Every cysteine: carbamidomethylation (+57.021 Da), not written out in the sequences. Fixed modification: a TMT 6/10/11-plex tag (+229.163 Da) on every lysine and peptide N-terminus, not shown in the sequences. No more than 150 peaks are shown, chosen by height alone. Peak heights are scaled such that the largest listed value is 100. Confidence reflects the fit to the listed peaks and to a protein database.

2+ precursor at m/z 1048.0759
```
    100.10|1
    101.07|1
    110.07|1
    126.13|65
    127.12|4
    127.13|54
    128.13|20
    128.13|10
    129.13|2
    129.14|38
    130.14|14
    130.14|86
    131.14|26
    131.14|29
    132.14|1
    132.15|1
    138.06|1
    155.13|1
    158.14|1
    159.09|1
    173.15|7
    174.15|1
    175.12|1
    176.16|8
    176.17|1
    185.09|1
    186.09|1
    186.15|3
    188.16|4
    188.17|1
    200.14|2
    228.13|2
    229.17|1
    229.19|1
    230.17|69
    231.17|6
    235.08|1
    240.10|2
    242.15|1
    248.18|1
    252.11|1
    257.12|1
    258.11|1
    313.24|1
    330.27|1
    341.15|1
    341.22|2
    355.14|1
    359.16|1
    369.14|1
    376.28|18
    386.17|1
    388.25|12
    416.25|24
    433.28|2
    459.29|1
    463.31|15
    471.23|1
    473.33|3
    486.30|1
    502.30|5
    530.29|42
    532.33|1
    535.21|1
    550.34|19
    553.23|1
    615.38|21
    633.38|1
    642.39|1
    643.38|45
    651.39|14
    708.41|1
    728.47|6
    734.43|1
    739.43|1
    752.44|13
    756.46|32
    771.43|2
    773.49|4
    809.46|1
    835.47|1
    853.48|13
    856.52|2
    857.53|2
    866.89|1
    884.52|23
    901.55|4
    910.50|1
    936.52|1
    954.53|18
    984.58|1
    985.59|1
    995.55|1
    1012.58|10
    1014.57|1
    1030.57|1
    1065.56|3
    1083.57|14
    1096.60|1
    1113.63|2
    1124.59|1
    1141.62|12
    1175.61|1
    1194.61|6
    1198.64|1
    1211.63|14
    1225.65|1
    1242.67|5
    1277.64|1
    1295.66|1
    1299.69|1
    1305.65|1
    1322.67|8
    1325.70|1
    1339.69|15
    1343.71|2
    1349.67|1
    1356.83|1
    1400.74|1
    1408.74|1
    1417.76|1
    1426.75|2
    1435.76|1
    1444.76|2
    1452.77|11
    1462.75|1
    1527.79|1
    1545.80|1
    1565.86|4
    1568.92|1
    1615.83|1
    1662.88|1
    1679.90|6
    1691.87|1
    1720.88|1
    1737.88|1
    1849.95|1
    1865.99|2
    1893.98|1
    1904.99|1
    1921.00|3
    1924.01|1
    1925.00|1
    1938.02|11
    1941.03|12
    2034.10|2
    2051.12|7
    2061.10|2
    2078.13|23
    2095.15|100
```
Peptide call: WNLLQQQTTTTSSK selected as M+1 90%
Modified residues: only the fixed ones | Calculated monoisotopic mass: 2093.1523 Da | Cleavages seen: 13 of 13 | Neutral mass: 2094.137 Da (M+1 peak)
Interpreted peaks:
mz,ion
376.28,y1
463.31,y2
550.34,y3
651.39,y4
752.44,y5
853.48,y6
954.53,y7
416.25,b1
530.29,b2
643.38,b3
756.46,b4
884.52,b5
1012.58,b6
532.33,y3-H2O
633.38,y4-H2O
734.43,y5-H2O
835.47,y6-H2O
936.52,y7-H2O
1065.56,y8-NH3
739.43,b4-NH3
995.55,b6-NH3
1325.70,b9-NH3
1426.75,b10-NH3
1527.79,b11-NH3
388.25,a1
502.30,a2
615.38,a3
728.47,a4
856.52,a5
984.58,a6
200.14,NL-CO internal
228.13,NL internal
242.15,LQ internal
257.12,QQ internal
341.22,NLL internal
101.07,immonium Q
159.09,immonium W
230.17,cleaved tag
126.13,reporter
127.12,reporter
127.13,reporter
128.13,reporter
128.13,reporter
129.13,reporter
129.14,reporter
130.14,reporter
130.14,reporter
131.14,reporter
131.14,reporter
132.14,reporter+i
132.15,reporter+i
231.17,cleaved tag+i
857.53,a5+i
985.59,a6+i

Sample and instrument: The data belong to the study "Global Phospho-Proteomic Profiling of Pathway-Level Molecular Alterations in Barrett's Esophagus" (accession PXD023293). This sample is of Homo sapiens origin. Recorded for this sample: material: esophageal biopsy; multiplexed: Barrett's esophagus, paired adjacent normal and non-Barrett's control biopsies. The protein sample was treated with trypsin for digestion. Instrument for these spectra: Q Exactive HF-X. Where isotope peaks gave a fragment's charge, it was converted to its singly charged m/z.